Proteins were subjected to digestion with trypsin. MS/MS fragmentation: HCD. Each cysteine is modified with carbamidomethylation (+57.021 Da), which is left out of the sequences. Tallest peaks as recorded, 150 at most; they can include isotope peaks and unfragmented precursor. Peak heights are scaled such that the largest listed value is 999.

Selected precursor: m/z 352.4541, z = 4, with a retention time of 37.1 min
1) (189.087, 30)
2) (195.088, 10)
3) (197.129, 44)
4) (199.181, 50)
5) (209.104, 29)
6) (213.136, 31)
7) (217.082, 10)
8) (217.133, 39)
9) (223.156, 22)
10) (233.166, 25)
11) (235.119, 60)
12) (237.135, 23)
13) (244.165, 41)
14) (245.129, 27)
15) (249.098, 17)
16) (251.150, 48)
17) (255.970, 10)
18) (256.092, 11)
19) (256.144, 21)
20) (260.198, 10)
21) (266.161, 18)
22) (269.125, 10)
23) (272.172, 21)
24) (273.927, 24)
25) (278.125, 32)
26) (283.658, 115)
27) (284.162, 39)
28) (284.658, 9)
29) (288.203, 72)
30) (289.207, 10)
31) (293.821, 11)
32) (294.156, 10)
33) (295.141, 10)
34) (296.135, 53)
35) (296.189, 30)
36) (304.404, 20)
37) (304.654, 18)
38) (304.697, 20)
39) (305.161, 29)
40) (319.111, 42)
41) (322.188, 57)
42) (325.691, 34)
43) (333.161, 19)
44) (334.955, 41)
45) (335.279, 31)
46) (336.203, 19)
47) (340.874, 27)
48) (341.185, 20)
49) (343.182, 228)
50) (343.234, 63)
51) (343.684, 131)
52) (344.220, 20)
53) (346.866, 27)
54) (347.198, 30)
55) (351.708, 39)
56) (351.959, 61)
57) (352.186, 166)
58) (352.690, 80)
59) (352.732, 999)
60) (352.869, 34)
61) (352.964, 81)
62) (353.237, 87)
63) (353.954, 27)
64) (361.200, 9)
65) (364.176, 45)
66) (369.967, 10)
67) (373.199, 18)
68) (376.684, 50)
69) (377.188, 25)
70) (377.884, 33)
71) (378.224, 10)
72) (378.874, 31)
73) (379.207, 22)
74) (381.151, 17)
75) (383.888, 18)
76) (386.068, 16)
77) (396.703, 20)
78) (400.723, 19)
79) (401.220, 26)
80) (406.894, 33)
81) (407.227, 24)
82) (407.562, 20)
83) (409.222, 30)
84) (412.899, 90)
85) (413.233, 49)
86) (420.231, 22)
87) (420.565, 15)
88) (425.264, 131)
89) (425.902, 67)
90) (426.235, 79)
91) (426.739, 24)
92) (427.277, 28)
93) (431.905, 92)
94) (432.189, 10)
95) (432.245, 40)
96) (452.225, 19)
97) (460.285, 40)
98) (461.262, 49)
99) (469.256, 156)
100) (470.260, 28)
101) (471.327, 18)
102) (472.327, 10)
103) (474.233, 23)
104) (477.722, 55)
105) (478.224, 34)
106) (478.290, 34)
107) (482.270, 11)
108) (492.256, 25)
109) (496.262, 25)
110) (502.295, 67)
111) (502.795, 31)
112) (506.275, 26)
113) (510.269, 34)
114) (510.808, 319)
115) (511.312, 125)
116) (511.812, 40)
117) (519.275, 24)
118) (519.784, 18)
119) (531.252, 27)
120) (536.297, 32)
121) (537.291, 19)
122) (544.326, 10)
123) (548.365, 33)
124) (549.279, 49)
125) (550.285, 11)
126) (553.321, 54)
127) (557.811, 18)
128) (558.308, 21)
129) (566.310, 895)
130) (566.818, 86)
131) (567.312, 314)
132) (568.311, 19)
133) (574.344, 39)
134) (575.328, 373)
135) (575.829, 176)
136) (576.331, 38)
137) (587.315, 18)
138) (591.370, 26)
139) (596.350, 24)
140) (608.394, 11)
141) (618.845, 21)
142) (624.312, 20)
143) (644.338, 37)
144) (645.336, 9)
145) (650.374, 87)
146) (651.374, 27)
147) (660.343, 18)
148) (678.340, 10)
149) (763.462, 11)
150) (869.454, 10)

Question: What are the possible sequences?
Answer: LGSETRLPQHIR (very high)

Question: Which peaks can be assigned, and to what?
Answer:
mz,ion
575.33,y(9)^2+
510.81,y(8)^2+
575.83,y(9)^2+ isotope
425.26,y(3)
511.31,y(8)^2+ isotope
431.91,y(11)^3+
412.90,y(10)^3+
650.37,y(5)
566.82,y(9)-NH3^2+
288.20,y(2)
502.30,y(8)-NH3^2+
553.32,y(4)
413.23,y(10)^3+ isotope
460.29,y(7)^2+
511.81,y(8)^2+ 2nd isotope
576.33,y(9)^2+ 2nd isotope
644.34,b(6)
325.69,y(5)^2+
536.30,y(4)-NH3
213.14,y(3)^2+
502.80,y(8)-NH3^2+ isotope
651.37,y(5) isotope
340.87,y(8)^3+
474.23,SETR internal
379.21,QHI internal
618.85,y(10)^2+
383.89,y(9)^3+
763.46,y(6)
289.21,y(2) isotope
645.34,b(6) isotope

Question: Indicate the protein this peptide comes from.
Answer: Ubiquitin carboxyl-terminal hydrolase 36 (USP36, Q9P275), residues 823 to 834.